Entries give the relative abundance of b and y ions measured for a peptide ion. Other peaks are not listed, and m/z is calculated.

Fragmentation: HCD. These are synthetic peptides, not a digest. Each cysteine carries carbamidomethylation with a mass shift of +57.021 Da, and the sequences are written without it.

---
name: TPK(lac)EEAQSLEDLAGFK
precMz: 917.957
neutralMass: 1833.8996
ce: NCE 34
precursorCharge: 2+
mass_to_charge: [147.113,199.108,294.181,351.203,399.224,422.240,528.266,535.324,650.351,657.309,728.346,779.393,856.405,867.433,892.477,979.509,1107.568,1178.605,1300.590,1307.648,1436.690,1636.807]
ab: [49,30,43,81,88,70,57,63,49,36,21,45,17,41,36,100,47,86,18,85,87,31]
label: ["y(1)","b(2)","y(2)","y(3)","b(3)","y(4)","b(4)","y(5)","y(6)","b(5)","b(6)","y(7)","b(7)","y(15)^2","y(8)","y(9)","y(10)","y(11)","b(11)","y(12)","y(13)","y(14)"]

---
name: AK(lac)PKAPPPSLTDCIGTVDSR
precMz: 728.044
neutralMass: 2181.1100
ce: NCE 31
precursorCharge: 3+
mass_to_charge: [175.119,262.151,272.160,333.203,369.213,377.178,381.729,473.771,476.246,497.308,511.732,530.313,568.345,577.294,580.837,618.798,634.315,638.351,662.314,665.398,747.400,774.908,903.477,946.536,960.990,1059.620,1123.505,1160.667,1275.694,1323.621,1420.674]
ab: [36,69,17,18,25,28,4,11,10,19,1,9,23,10,8,2,100,3,3,4,44,11,3,12,1,11,6,3,3,1,2]
label: ["y(1)","y(2)","b(2)","b(6)^2","b(3)","y(3)","b(7)^2","b(9)^2","y(4)","b(4)","y(9)^2","b(10)^2","b(5)","y(5)","b(11)^2","y(11)^2","y(6)","b(12)^2","y(12)^2","b(6)","y(7)","b(14)^2","b(17)^2","b(9)","b(18)^2","b(10)","y(10)","b(11)","b(12)","y(12)","y(13)"]

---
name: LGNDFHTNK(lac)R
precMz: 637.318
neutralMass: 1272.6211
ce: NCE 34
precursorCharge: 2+
mass_to_charge: [171.113,175.119,285.156,364.196,375.235,400.183,437.730,489.278,495.244,547.251,550.262,552.265,580.776,590.326,684.310,727.385,785.358,874.453,899.401,989.480,1099.517,1103.523,1160.544]
ab: [9,15,9,22,9,23,20,29,14,4,1,21,49,96,12,100,4,44,3,20,3,9,13]
label: ["b(2)","y(1)","b(3)","y(5)^2","y(2)","b(4)","y(6)^2","y(3)","y(7)^2","b(5)","b(9)^2","y(8)^2","y(9)^2","y(4)","b(6)","y(5)","b(7)","y(6)","b(8)","y(7)","b(9)","y(8)","y(9)"]

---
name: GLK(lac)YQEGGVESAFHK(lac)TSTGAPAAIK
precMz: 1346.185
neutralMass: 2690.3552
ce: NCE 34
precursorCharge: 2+
mass_to_charge: [147.113,171.113,260.197,331.234,371.229,402.271,499.324,534.292,570.361,627.382,728.430,791.393,815.462,916.510,1116.626,1253.685,1261.132,1400.753,1558.822,1575.744,1687.865,1900.976]
ab: [11,9,14,19,100,6,84,14,9,20,10,8,21,25,22,28,10,12,10,8,14,13]
label: ["y(1)","b(2)","y(2)","y(3)","b(3)","y(4)","y(5)","b(4)","y(6)","y(7)","y(8)","b(6)","y(9)","y(10)","y(11)","y(12)","y(23)^2","y(13)","y(15)","b(14)","y(16)","y(19)"]

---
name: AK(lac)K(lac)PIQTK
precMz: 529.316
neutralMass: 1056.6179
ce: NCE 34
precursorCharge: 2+
mass_to_charge: [147.113,248.160,272.160,293.682,376.219,393.740,405.740,456.263,472.277,489.303,493.798,569.329,586.356,682.413,786.472,810.472,986.588]
ab: [10,10,38,1,17,6,1,1,25,7,7,2,100,1,71,1,1]
label: ["y(1)","y(2)","b(2)","y(5)^2","y(3)","y(6)^2","b(6)^2","b(7)^2","b(3)","y(4)","y(7)^2","b(4)","y(5)","b(5)","y(6)","b(6)","y(7)"]

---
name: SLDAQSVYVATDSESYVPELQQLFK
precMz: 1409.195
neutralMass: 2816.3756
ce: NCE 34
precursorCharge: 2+
mass_to_charge: [147.113,201.123,294.181,316.150,387.187,407.265,515.246,535.324,602.278,663.382,701.346,776.466,1002.562,1101.630,1351.726]
ab: [11,11,7,23,11,4,6,10,4,12,5,17,100,15,6]
label: ["y(1)","b(2)","y(2)","b(3)","b(4)","y(3)","b(5)","y(4)","b(6)","y(5)","b(7)","y(6)","y(8)","y(9)","y(11)"]